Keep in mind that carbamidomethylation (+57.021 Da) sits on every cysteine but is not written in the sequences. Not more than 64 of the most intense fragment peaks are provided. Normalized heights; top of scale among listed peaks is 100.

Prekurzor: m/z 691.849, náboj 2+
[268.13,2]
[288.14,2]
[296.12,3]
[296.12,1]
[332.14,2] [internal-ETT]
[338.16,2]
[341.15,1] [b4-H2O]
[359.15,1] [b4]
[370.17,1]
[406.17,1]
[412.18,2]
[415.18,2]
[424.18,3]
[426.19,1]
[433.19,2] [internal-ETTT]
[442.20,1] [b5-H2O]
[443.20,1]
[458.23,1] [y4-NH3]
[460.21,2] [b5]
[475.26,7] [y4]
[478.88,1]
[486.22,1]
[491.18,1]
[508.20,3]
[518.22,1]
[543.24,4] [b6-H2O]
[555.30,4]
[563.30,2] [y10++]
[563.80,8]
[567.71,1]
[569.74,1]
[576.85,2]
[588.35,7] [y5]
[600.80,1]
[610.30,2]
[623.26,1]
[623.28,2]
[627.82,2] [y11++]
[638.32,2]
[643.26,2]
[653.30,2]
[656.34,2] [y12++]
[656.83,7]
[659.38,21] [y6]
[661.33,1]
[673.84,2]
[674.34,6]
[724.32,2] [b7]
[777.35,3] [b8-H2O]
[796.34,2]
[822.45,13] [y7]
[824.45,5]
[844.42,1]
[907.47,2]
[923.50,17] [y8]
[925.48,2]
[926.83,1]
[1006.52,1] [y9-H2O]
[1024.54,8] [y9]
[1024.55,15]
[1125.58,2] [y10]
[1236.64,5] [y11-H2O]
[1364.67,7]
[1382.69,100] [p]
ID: AGETTTYALGKDR (0.99)
Modified residues: none
Molecular formula: C58H95N17O22
Monoisotopic mass: 1381.6838 Da
Share of listed intensity explained: 65%
Bond coverage: 9 of 12
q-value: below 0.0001
Observed mass: 1381.683 Da
Order taken from the database: G10-R13

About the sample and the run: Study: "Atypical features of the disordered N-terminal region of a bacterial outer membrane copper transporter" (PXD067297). Taxon: Caulobacter vibrioides NA1000. Sample conditions: strain: NA1000; medium: PYE. Proteolysis was carried out with trypsin. Spectra were acquired on timsTOF Pro.